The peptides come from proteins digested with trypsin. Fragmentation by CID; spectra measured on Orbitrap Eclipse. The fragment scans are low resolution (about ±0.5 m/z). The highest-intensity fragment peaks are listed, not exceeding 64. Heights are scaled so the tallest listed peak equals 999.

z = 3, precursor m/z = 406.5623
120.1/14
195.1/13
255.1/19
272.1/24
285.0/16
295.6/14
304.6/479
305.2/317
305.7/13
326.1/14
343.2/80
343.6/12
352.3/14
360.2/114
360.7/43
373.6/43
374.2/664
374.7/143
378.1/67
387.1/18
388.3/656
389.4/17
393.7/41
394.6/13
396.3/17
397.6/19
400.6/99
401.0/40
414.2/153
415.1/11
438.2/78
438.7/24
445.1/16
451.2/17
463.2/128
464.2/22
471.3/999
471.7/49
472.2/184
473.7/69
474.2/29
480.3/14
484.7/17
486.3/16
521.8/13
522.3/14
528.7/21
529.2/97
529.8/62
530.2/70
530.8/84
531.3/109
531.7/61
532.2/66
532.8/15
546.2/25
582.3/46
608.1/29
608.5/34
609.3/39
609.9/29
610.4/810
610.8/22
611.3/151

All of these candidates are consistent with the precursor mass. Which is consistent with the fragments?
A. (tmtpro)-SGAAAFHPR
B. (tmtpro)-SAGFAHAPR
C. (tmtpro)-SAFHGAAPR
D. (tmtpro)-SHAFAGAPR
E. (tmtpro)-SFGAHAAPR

Candidate C. Match counts for b and y ions: 3 for A, 8 for B, 13 for C, 9 for D and 6 for E.

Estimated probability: 0.99
Ions assigned: [(272.1, "y2"), (304.6, "y6²⁺"), (343.2, "y3"), (374.2, "b4²⁺"), (378.1, "y7²⁺"), (400.6, "precursor-H2O³⁺"), (414.2, "y4"), (415.1, "y4 13C"), (463.2, "b2"), (464.2, "b2 13C"), (471.3, "y5"), (582.3, "a3"), (608.5, "y6"), (610.4, "b3")]